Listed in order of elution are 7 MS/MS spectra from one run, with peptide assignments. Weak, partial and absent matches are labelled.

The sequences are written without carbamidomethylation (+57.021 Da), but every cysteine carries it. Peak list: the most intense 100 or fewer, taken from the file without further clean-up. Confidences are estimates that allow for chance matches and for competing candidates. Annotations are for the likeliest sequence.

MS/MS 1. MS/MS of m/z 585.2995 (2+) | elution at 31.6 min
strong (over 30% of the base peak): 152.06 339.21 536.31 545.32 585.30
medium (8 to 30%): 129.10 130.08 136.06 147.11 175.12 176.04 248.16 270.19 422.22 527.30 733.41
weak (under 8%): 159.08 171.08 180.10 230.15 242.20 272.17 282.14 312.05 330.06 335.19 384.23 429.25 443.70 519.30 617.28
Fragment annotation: y1-H2O at 129.10; y1-NH3 at 130.08; y1 at 147.11; y2-H2O at 230.15; a2 at 242.20; y2 at 248.16; b2 at 270.19; y3 at 335.19; b3-H3PO4 at 339.21; y4 at 422.22; p-H3PO4^2+ at 536.31; p^2+ at 585.30; b5-H2O at 617.28; y7 at 733.41
Potential peptides:
- RLS[+79.9663]PTLSSTK (0.99)
Chemical formula: C46H85N14O19P
Calculated monoisotopic mass: 1168.5853 Da
Share of listed intensity explained: 68%
Species: Homo sapiens

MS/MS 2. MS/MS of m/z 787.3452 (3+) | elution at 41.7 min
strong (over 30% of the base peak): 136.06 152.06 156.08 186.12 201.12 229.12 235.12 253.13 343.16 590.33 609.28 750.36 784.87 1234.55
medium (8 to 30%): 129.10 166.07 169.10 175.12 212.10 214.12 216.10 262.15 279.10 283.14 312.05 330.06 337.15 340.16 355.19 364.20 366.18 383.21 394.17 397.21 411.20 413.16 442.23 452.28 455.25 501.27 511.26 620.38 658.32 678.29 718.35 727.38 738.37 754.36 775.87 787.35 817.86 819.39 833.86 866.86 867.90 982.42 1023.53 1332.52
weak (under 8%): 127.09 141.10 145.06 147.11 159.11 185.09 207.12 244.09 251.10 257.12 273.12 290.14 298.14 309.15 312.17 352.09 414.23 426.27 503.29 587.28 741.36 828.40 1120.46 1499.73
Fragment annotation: y1 at 156.08; a2 at 201.12; b2 at 229.12; y2-H2O at 235.12; y2 at 253.13; internal GSQ at 273.12; b3 at 343.16; y3 at 413.16; a4 at 414.23; b4 at 442.23; b5-H2O at 511.26; y5 at 609.28; y6-H3PO4 at 678.29; b8-H2O at 754.36; y15-H3PO4^2+ at 817.86; y15^2+ at 866.86; y9 at 1120.46; y11-H3PO4 at 1234.55; y11 at 1332.52
Potential peptides:
- DINVSVGSQQPDTKDS[+79.9663]PVCPH (0.95)
Chemical formula: C94H151N28O39PS
Calculated monoisotopic mass: 2359.0152 Da
Share of listed intensity explained: 38%
Species: Homo sapiens

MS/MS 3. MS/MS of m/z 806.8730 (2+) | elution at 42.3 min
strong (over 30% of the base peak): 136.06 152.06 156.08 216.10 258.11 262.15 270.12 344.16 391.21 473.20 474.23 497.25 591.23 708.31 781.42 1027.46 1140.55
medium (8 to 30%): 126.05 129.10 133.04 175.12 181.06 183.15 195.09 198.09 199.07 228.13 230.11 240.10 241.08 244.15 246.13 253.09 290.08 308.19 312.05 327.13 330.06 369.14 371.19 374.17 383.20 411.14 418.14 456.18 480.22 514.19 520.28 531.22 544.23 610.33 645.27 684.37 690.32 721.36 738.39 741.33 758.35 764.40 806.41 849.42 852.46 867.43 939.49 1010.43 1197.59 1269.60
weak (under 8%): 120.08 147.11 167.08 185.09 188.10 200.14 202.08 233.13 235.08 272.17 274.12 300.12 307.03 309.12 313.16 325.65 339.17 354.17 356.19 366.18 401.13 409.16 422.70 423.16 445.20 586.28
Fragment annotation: Imm-C(cam) at 133.04; y1 at 156.08; a2 at 188.10; b2-H2O at 198.09; b2-NH3 at 199.07; b2 at 216.10; y2-NH3 at 253.09; y2 at 270.12; b3-NH3 at 327.13; b3 at 344.16; internal QLN at 356.19; y3-NH3 at 366.18; internal QEI at 371.19; y3 at 383.20; internal CEQ at 418.14; a4 at 445.20; b4-NH3 at 456.18; b4 at 473.20; y4-NH3 at 480.22; y4 at 497.25; internal QEIC at 531.22; b5 at 586.28; y5 at 610.33; y11-H2O^2+ at 690.32; y6-NH3 at 721.36; y6 at 738.39; y7-H2O at 849.42; y7 at 867.43; y8-NH3 at 1010.43; y8 at 1027.46; y9 at 1140.55; y10 at 1269.60
Potential peptides:
- SQQEICEQLNINH (0.99)
Chemical formula: C65H105N21O25S
Calculated monoisotopic mass: 1611.7311 Da
Share of listed intensity explained: 43%
Species: Homo sapiens

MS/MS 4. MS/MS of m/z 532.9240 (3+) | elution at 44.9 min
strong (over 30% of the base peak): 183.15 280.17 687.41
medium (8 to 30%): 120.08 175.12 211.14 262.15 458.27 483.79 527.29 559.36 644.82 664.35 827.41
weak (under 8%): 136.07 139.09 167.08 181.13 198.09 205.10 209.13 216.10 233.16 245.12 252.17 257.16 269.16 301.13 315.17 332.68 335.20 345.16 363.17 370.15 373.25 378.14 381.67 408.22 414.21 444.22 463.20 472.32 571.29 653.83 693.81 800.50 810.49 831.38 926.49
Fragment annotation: Imm-F at 120.08; Imm-Y at 136.07; y1 at 175.12; a2 at 183.15; internal GGT-H2O at 198.09; internal FG at 205.10; b2 at 211.14; internal GGT at 216.10; y2-NH3 at 245.12; internal YH at 301.13; internal GGTV at 315.17; y6-H3PO4^2+ at 332.68; internal FGGT at 363.17; y6^2+ at 381.67; y7-H3PO4^2+ at 414.21; y4 at 458.27; y7^2+ at 463.20; y5-H3PO4 at 527.29; y11-H3PO4^2+ at 571.29; y12-H3PO4^2+ at 644.82; y6-H3PO4 at 664.35; y12^2+ at 693.81; y7-H3PO4 at 827.41; y8-H3PO4 at 926.49
Potential peptides:
- PIFGGTVYHS[+79.9663]PVSR (0.99)
Chemical formula: C70H106N19O22P
Calculated monoisotopic mass: 1595.7497 Da
Share of listed intensity explained: 45%
Species: Homo sapiens

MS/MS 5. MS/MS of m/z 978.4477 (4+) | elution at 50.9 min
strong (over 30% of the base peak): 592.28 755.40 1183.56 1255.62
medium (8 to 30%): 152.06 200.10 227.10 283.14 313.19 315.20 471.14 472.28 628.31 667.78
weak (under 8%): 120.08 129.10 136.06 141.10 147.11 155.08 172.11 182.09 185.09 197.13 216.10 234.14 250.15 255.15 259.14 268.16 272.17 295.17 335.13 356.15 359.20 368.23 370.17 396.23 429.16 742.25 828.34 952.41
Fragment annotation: internal PG at 155.08; a2 at 172.11; b2-H2O at 182.09; internal PS at 185.09; b2 at 200.10; internal PE at 227.10; y2-NH3 at 255.15; y2 at 272.17; internal PGQ at 283.14; b3-H2O at 295.17; b3 at 313.19; y3 at 359.20; internal PGQI at 396.23; internal PESD at 429.16; y4 at 472.28; y11^2+ at 592.28; y7 at 755.40; y11 at 1183.56
Potential peptides:
- QAIPESEAEDQEREPPSATVS[+79.9663]PGQIPESDPADLSPR at M+1 (0.35)
- QAIPES[+79.9663]EAEDQEREPPSATVSPGQIPESDPADLSPR at M+1 (0.10)
- QAIPESEAEDQEREPPS[+79.9663]ATVSPGQIPESDPADLSPR at M+1 (0.10)

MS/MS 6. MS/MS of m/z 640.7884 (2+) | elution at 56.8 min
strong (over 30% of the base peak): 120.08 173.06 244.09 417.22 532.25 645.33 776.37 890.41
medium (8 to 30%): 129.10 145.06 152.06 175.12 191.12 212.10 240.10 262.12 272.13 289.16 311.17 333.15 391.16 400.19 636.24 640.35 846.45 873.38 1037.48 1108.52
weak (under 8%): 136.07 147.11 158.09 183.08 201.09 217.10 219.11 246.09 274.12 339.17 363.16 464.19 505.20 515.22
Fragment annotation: Imm-F at 120.08; a1 at 145.06; y1-NH3 at 158.09; b1 at 173.06; y1 at 175.12; internal AF-CO at 191.12; internal AF at 219.11; b2 at 244.09; internal NM at 246.09; internal FN at 262.12; y2-NH3 at 272.13; y2 at 289.16; internal AFN at 333.15; a3 at 363.16; b3 at 391.16; y3-NH3 at 400.19; y3 at 417.22; internal AFNM at 464.19; b4 at 505.20; y4-NH3 at 515.22; y4 at 532.25; b5 at 636.24; y5 at 645.33; y6 at 776.37; y7-NH3 at 873.38; y7 at 890.41; y8 at 1037.48; y9 at 1108.52
Potential peptides:
- [+43.0058]-EAFNMIDQNR (0.90)
Chemical formula: C52H81N17O19S
Calculated monoisotopic mass: 1279.5615 Da
Share of listed intensity explained: 88%

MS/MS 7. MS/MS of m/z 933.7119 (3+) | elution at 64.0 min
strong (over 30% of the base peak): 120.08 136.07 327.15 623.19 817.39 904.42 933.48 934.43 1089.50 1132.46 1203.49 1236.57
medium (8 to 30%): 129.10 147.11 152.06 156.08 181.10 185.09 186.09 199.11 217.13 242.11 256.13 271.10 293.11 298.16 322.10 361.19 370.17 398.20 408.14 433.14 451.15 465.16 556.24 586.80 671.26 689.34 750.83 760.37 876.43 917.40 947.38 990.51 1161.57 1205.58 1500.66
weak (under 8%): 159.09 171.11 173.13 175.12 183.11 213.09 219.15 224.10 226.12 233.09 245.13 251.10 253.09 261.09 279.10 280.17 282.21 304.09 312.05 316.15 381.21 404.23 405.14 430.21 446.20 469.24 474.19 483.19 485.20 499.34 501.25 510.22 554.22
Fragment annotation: Imm-F at 120.08; Imm-Y at 136.07; y1 at 156.08; y2-H2O at 253.09; y2 at 271.10; b2-H2O at 304.09; internal VDT at 316.15; b2 at 322.10; y3 at 370.17; internal YED at 408.14; b3-H2O at 433.14; b3 at 451.15; internal YEDG at 465.16; y8^2+ at 474.19; y4 at 485.20; y5 at 556.24; b5 at 623.19; y6 at 671.26; y14^2+ at 750.83; y8 at 947.38; y10 at 1132.46; y11 at 1203.49; y14 at 1500.66
Potential peptides:
- [+43.0058]-DYEDGMEVDTTPTVAGQFEDADVDH (0.80)

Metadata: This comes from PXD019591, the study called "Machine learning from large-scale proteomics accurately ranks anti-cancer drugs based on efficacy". The sample is from Homo sapiens. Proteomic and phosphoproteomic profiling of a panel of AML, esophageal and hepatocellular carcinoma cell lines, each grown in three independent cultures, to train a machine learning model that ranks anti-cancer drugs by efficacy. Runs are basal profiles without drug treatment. The sample: material: cancer cell line. Digested with trypsin. Run on Q Exactive Plus.